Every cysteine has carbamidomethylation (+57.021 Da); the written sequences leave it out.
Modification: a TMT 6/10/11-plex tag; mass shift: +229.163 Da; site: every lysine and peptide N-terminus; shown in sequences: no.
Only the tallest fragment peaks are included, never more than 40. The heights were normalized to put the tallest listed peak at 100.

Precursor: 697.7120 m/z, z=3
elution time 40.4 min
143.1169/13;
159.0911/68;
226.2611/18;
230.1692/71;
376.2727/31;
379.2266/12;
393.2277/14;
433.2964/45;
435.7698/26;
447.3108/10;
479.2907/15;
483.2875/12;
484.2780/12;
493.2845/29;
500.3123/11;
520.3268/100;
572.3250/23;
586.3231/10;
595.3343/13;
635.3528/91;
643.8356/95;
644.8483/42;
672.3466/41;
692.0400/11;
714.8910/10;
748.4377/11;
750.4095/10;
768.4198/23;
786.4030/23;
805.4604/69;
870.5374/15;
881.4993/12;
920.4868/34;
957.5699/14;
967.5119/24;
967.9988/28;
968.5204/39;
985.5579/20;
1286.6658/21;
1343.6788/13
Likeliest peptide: NRPTSISWDGLDSGK (0.99)
Modified residues: only the fixed ones | Molecular formula: C85[13C]8H149N23[15N]2O29 | Monoisotopic mass: 2090.1162 Da | Cleavages seen: 10 of 14 | Taxon: Homo sapiens | Neutral mass: 2090.114 Da
Fragment matches:
159.09  Imm-W
230.17  whole tag
376.27  y1
393.23  b5²⁺
433.30  y2
483.29  b2-NH3
484.28  b7-H2O²⁺
493.28  b7²⁺
500.31  b2
520.33  y3
586.32  b8²⁺
635.35  y4
643.84  b9²⁺
672.35  b10²⁺
692.04  parent-NH3³⁺
748.44  y5
768.42  b5-NH3
786.40  b12²⁺
805.46  y6
881.50  b6-NH3
920.49  y7
957.57  a7
985.56  b7
1286.67  b9
1343.68  b10

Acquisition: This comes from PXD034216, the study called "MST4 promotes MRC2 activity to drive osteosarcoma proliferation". Species of origin: Homo sapiens. The sample: strain: SaOS-2; material: osteosarcoma cells; tmt mix: MST4 overexpression and empty vector control, three replicates each. Enzyme: trypsin. The instrument was Orbitrap Fusion, and the fragmentation method was HCD.